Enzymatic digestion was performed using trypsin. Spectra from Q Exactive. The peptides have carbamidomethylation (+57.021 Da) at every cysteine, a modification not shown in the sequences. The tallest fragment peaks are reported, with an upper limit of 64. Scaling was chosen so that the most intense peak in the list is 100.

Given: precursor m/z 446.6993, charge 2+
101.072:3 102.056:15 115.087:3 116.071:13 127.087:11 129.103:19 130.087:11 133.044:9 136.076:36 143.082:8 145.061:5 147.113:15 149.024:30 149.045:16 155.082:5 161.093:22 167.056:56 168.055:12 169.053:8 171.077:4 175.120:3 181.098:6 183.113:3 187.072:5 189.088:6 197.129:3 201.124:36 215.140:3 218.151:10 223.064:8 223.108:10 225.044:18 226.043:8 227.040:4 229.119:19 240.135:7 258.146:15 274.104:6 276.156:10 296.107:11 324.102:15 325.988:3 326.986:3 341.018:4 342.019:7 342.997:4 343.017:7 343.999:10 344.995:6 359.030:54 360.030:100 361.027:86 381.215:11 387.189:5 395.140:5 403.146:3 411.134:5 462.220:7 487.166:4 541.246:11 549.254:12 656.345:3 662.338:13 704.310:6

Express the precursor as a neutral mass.
The value is 891.384 Da, the product of (m/z − 1.00728) and 2.

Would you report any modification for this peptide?
No modification to report.

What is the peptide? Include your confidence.
TSYCYAK
Estimated probability: 99%

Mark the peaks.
[(147.11, "y1"), (218.15, "y2"), (381.22, "y3"), (541.25, "y4"), (704.31, "y5"), (189.09, "b2"), (129.10, "y1-H2O"), (130.09, "y1-NH3"), (201.12, "y2-NH3"), (171.08, "b2-H2O"), (161.09, "a2"), (133.04, "Imm-C(cam)"), (136.08, "Imm-Y")]

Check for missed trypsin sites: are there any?
Missed cleavages: none.

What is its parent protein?
Fibrillin-1 (FBN1, F7CKI7), residues 2061 to 2067.

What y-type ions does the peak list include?
y1, y2, y3, y4 and y5.

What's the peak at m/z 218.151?
m/z 218.151: y2, the last 2 residues (AK), charge 1+.